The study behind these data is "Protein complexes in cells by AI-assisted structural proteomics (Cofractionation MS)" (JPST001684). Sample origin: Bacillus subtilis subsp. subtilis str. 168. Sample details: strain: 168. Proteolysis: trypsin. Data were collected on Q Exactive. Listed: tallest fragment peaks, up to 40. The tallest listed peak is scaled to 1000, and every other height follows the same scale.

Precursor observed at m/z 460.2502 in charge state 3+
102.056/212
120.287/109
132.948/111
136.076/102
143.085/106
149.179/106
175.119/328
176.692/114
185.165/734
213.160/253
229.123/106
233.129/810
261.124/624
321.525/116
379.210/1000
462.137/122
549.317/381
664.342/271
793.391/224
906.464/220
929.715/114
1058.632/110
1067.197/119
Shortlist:
  VLPYLEN(+0.98)GIGFR, 99%
Modifications: deamidation on N7
Molecular formula: C65H99N15O18
Matched intensity: 81%
Bond coverage: 7 of 11
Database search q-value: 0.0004
Species: Bacillus subtilis
Neutral mass: 1377.729 Da
Matched peaks:
175.119: y1
379.210: y3
549.317: y5
664.342: y6
793.391: y7
906.464: y8
213.160: b2
185.165: a2
233.129: PY-CO internal
261.124: PY internal
102.056: imm. E
136.076: imm. Y